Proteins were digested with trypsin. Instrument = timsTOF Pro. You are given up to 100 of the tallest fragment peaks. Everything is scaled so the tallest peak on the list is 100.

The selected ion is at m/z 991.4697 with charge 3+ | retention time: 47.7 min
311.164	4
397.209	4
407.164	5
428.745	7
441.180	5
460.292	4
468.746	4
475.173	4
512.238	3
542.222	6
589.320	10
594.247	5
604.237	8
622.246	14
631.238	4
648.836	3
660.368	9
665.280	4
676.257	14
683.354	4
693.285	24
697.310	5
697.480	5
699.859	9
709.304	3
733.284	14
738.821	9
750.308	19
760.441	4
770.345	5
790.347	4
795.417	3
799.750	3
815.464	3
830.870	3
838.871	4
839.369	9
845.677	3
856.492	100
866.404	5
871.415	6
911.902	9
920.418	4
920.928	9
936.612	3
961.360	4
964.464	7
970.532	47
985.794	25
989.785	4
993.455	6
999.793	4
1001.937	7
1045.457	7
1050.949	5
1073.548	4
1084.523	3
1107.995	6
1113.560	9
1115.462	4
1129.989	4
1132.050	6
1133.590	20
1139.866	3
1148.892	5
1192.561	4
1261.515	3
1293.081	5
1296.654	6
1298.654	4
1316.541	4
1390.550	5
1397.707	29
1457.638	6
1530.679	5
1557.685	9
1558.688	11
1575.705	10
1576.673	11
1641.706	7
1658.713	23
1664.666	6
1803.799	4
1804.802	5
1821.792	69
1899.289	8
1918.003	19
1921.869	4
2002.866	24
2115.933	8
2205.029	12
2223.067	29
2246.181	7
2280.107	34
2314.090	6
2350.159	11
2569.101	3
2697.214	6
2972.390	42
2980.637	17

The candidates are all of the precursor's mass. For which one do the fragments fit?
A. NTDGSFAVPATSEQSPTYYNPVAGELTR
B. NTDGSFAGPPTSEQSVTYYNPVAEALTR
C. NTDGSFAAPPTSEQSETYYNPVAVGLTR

Best fit: B

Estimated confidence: 99%
Assignments:
- 460.29: y4+
- 589.32: y5+
- 660.37: y6+
- 856.49: y8+
- 428.75: y8++
- 970.53: y9+
- 1133.59: y10+
- 1296.65: y11+
- 648.84: y11++
- 1397.71: y12+
- 964.46: y17++
- 2223.07: y20+
- 2280.11: y21+
- 475.17: b5+
- 622.25: b6+
- 693.29: b7+
- 750.31: b8+
- 1045.46: b11+
- 1261.52: b13+
- 1575.71: b16+
- 2002.87: b19+
- 2697.21: b26+
- 1132.05: y21-NH3++
- 604.24: b6-H2O+
- 676.26: b7-NH3+
- 733.28: b8-NH3+
- 1115.46: b12-NH3+
- 1557.69: b16-H2O+
- 1558.69: b16-NH3+
- 1658.71: b17-H2O+
- 1821.79: b18-H2O+
- 594.25: a6+
- 985.79: precursor-NH3+++
- 2972.39: precursor+
- 397.21: int PVAE
- 512.24: int PPTSE
- 542.22: int TYYN